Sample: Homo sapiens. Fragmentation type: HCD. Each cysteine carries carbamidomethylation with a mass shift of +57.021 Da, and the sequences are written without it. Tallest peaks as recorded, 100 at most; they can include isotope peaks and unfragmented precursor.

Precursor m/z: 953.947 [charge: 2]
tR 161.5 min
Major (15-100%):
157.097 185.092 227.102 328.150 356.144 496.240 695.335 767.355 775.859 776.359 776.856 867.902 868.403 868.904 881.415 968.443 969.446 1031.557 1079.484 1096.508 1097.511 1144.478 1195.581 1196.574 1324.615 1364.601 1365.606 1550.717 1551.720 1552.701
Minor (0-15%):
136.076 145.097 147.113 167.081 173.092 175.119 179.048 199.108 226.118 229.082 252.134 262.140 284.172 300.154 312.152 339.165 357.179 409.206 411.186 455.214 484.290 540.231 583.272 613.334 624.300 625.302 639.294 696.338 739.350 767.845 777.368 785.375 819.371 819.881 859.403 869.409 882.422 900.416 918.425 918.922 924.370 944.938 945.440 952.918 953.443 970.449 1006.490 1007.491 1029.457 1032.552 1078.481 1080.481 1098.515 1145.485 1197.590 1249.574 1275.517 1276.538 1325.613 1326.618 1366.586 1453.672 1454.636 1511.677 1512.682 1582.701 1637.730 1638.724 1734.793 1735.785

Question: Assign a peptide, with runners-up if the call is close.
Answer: ATPSPEEVQSWAQSFDK (prob. 99%)

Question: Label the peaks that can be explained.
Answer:
* 147.11 = y1
* 262.14 = y2
* 409.21 = y3
* 496.24 = y4
* 624.30 = y5
* 695.34 = y6
* 881.42 = y7
* 968.44 = y8
* 1096.51 = y9
* 1195.58 = y10
* 1324.62 = y11
* 1453.67 = y12
* 1550.72 = y13
* 775.86 = y13^2
* 1637.73 = y14
* 819.37 = y14^2
* 1734.79 = y15
* 867.90 = y15^2
* 918.43 = y16^2
* 173.09 = b2
* 357.18 = b4
* 583.27 = b6
* 1078.48 = y9-H2O
* 1079.48 = y9-NH3
* 767.36 = y13-NH3^2
* 252.13 = b3-H2O
* 339.17 = b4-H2O
* 145.10 = a2
* 944.94 = prec-H2O^2
* 945.44 = prec-NH3^2
* 157.10 = PS-CO internal
* 167.08 = PS-H2O internal
* 185.09 = PS internal
* 199.11 = TP internal
* 227.10 = PE internal
* 356.14 = PEE internal
* 411.19 = PSPE internal
* 455.21 = PEEV internal
* 540.23 = PSPEE internal
* 639.29 = PSPEEV internal
* 625.30 = y5 13C
* 696.34 = y6 13C
* 776.36 = y13^2 13C
* 776.86 = y13^2 13C2
* 868.40 = y15^2 13C
* 868.90 = y15^2 13C2
* 869.41 = y15^2 13C3
* 882.42 = y7 13C
* 918.92 = y16^2 13C
* 969.45 = y8 13C
* 970.45 = y8 13C2
* 1080.48 = y9-NH3 13C
* 1097.51 = y9 13C
* 1098.52 = y9 13C2
* 1196.57 = y10 13C
* 1325.61 = y11 13C
* 1326.62 = y11 13C2
* 1551.72 = y13 13C
* 1638.72 = y14 13C
* 1735.79 = y15 13C